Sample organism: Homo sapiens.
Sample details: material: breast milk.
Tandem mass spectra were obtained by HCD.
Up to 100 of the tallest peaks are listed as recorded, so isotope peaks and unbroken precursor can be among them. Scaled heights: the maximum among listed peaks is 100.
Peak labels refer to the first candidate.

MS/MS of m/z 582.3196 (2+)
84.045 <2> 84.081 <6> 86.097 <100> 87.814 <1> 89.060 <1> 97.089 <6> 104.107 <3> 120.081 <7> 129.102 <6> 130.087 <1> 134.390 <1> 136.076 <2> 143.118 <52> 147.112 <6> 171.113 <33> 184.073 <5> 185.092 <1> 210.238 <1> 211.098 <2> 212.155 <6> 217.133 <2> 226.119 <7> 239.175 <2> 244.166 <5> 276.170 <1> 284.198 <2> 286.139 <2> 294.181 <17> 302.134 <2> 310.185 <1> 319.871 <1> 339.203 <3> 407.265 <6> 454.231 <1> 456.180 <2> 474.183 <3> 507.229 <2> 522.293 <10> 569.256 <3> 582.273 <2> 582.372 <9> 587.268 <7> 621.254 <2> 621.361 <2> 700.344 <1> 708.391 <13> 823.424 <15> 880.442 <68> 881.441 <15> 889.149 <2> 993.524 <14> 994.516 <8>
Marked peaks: Imm-L/I 86.097, y_8 880.442, a_2 143.118, b_2 171.113, y_2 294.181, y_8 M+1 881.441, y_7 823.424, y_9 993.524, y_6 708.391, y_4 522.293, Imm-F 120.081, y_1 147.112, y_3 407.265, Imm-K-NH3 84.081, y_1-H2O 129.102, y_5 621.361, internal LGD 286.139, internal DSV 302.134, b_3 284.198, y_2-H2O 276.170, y_1-NH3 130.087
Best candidate: GLLGDSVDIFK, 99%
Modifications: none; Elemental formula: C53H86N12O17; Monoisotopic mass: 1162.6234 Da; Precursor mass error: +1.1 ppm; Intensity explained: 80%; Protein: Bile salt-activated lipase (CEL, P19835); Residues: 41-51; Order taken from the database: G1-L2